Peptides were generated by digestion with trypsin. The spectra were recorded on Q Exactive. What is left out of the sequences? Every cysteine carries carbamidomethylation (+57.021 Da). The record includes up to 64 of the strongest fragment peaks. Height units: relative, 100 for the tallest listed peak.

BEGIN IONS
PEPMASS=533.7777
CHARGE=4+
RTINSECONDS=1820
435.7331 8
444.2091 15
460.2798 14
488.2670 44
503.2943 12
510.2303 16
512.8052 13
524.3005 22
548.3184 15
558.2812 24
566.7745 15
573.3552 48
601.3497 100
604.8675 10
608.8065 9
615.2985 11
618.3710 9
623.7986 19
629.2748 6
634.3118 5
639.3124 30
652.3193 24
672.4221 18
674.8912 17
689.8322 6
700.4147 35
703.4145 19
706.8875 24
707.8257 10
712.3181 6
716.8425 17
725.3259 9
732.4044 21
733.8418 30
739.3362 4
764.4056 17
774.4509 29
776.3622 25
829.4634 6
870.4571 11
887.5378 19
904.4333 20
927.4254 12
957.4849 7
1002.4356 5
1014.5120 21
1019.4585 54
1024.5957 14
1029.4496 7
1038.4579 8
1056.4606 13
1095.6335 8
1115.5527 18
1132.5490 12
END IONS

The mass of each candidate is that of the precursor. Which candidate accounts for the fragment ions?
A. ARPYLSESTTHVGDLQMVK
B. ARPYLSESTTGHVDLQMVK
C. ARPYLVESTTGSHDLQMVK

The answer is C.

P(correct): 0.99
Explained peaks:
m/z 618.3710: y5
m/z 870.4571: y7
m/z 435.7331: y7^2+
m/z 957.4849: y8
m/z 1014.5120: y9
m/z 1115.5527: y10
m/z 558.2812: y10^2+
m/z 608.8065: y11^2+
m/z 652.3193: y12^2+
m/z 716.8425: y13^2+
m/z 488.2670: b4
m/z 601.3497: b5
m/z 700.4147: b6
m/z 829.4634: b7
m/z 707.8257: y13-H2O^2+
m/z 573.3552: a5
m/z 672.4221: a6
Looks chimeric with: ADGM[Oxidation]IAHLASLAEKR [z=3] - y4 503.2943, y6 703.4145, y7 774.4509, y8 887.5378, y9 1024.5957, y10 1095.6335